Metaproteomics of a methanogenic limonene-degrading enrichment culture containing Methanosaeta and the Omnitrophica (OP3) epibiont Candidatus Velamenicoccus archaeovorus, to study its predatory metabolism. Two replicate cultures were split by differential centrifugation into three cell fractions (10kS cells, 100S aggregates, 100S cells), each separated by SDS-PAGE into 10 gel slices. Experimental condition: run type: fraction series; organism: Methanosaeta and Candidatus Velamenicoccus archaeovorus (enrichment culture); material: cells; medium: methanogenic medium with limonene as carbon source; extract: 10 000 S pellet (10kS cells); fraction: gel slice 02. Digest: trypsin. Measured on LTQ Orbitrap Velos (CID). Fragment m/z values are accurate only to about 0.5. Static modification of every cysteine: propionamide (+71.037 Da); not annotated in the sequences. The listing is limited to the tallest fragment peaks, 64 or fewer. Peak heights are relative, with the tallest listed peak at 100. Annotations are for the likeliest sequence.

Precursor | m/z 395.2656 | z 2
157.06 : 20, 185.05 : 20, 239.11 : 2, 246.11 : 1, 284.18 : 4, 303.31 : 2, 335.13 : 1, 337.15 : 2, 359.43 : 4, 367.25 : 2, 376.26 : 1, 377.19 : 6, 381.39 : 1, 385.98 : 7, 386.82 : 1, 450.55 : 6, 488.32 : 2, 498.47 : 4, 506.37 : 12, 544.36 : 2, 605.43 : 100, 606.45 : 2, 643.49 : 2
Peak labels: 359.43 = y3; 506.37 = y4; 605.43 = y5; 303.31 = y5++; 185.05 = b2; 284.18 = b3; 544.36 = b5; 643.49 = b6; 157.06 = a2; 606.45 = y5 iso1
Top candidate: AIVFIVK (prob. 0.99)
Modifications: none
Molecular formula: C40H68N8O8
Mass error: +0.8 ppm
Matched intensity: 82%
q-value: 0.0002
Observed mass: 788.517 Da